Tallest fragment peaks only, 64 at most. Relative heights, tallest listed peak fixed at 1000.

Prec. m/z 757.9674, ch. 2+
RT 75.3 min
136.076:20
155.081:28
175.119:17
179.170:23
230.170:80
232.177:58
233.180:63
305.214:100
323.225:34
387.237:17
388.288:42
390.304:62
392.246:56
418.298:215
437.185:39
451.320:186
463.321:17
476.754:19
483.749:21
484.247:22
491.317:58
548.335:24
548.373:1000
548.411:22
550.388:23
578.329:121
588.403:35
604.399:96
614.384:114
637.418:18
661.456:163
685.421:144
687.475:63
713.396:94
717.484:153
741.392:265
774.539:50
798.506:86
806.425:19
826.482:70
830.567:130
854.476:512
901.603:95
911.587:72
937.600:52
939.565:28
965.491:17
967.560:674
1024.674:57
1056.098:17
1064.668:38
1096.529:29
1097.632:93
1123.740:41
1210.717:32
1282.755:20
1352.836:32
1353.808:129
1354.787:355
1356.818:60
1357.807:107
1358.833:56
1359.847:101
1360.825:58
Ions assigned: y1 451.320, y2 548.373, y3 661.456, y4 774.539, y5 937.600, y6 1097.632, b1 418.298, b2 578.329, b3 741.392, b4 854.476, b5 967.560, a1 390.304, a3 713.396, a4 826.482, a5 939.565, int C(cam)YL 437.185, Imm-Y 136.076, tag ion 305.214
Proposed peptide: (tmtpro)-LC(cam)YLLPK(tmtpro) (prob. 99%)
Mods: a TMTpro tag on the N-terminus, carbamidomethylation on C2 and a TMTpro tag on K7
Error: +1.0 ppm
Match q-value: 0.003
Protein: Serine/threonine-protein phosphatase 4 regulatory subunit 4 (Ppp4r4, Q8C0Y0)
Residues: 627-633
Species: Mus musculus
Order not shown by the fragments: none

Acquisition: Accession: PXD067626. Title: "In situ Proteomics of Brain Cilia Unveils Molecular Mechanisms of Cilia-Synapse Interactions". Species: Mus musculus. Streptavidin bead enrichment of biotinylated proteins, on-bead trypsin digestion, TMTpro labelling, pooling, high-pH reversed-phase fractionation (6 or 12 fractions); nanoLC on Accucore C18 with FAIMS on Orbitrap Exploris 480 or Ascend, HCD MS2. The sample: extract: streptavidin-enriched biotinylated proteins; fraction: fraction 11. The protease used was trypsin. The data were collected using HCD fragmentation.